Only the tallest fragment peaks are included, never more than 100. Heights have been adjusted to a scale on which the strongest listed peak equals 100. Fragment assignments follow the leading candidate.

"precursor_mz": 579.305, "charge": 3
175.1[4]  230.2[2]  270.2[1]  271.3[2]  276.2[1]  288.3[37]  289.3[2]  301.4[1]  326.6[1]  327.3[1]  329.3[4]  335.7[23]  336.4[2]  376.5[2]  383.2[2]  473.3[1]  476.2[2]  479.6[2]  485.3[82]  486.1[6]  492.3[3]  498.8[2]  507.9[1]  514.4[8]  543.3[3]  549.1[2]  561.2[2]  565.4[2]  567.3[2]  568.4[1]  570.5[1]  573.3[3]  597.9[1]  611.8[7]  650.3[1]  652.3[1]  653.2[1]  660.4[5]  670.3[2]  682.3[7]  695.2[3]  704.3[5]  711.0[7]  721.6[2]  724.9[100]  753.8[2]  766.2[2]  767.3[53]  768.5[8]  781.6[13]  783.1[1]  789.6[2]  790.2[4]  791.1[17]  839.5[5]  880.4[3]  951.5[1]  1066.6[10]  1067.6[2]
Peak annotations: 175.1 [y1 +R] | 288.3 [y2 +L] | 514.4 [y4 +PE] | 670.3 [y5 +R] | 335.7 [y5++] | 485.3 [y8++ +LAD] | 704.3 [y11++ +YC[+57.0215]D] | 329.3 [b1 +[+229.1629]-V] | 492.3 [b2 +Y] | 767.3 [b4 +C[+57.0215]D] | 880.4 [b5 +L] | 1066.6 [b7 +AD] | 611.8 [b8++ +R] | 660.4 [b9++ +P] | 724.9 [b10++ +E] | 781.6 [b11++ +L] | 839.5 [y7-NH3] | 768.5 [b4 iso1] | 1067.6 [b7 iso1]
Call: [+229.1629]-VYC[+57.0215]DLADRPELR (99%)
Mods: a TMT 6/10/11-plex tag on the N-terminus and carbamidomethylation on C3; Molecular formula: C72[13C]4H123N20[15N]O23S; Monoisotopic mass: 1734.8926 Da; Matched intensity: 79%; Cleavages seen: 9 of 11; Protein: N-terminal acetyltransferase A complex auxiliary subunit NAA15 (PAPYR_9584, A0ABQ8UAQ7); Position in protein: 581-592; Protein's organism: Paratrimastix pyriformis

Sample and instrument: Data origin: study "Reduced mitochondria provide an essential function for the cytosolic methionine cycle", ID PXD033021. Species of origin: Paratrimastix pyriformis. Peptides were produced with trypsin as the protease. Instrument = Orbitrap Fusion; fragmentation = CID. Fragments were measured at unit resolution, so match them within 0.5 m/z.